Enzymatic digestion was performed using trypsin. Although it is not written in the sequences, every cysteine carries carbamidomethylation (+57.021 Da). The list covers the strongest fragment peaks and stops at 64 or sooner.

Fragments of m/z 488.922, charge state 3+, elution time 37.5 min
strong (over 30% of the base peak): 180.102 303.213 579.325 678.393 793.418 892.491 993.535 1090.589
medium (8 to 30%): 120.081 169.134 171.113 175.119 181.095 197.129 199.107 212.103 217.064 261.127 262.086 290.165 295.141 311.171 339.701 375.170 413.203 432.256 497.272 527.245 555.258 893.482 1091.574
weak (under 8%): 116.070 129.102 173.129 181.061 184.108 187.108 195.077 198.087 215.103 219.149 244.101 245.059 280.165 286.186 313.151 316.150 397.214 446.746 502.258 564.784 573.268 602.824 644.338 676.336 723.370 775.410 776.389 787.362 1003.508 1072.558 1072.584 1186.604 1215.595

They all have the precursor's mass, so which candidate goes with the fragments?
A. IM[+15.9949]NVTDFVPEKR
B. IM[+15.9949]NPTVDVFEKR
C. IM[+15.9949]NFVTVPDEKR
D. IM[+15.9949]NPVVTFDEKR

IM[+15.9949]NPTVDVFEKR, candidate B.

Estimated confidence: 99%
What each peak is: F immonium = 120.081 | internal-PT-CO = 171.113 | y1 = 175.119 | internal-PT-H2O = 181.095 | internal-NP-CO = 184.108 | internal-VD-CO = 187.108 | b2-CH4SO = 197.129 | internal-PT = 199.107 | internal-NP = 212.103 | internal-VD = 215.103 | b2 = 261.127 | internal-M[+15.9949]N = 262.086 | y2-NH3 = 286.186 | y4 2+ = 290.165 | internal-NPT-H2O = 295.141 | y2 = 303.213 | b3-CH4SO = 311.171 | internal-NPT = 313.151 | internal-TVD = 316.150 | y5 2+ = 339.701 | b3 = 375.170 | y6 2+ = 397.214 | internal-PTVD = 413.203 | y3 = 432.256 | y7 2+ = 446.746 | y8 2+ = 497.272 | b5-H2O = 555.258 | b5 = 573.268 | y4 = 579.325 | y10 2+ = 602.824 | y11-CH4SO 2+ = 644.338 | y11 2+ = 676.336 | y5 = 678.393 | b7-CH4SO = 723.370 | y6-H2O = 775.410 | y6-NH3 = 776.389 | b7 = 787.362 | y6 = 793.418 | y7 = 892.491 | y8 = 993.535 | y9-H2O = 1072.584 | y9 = 1090.589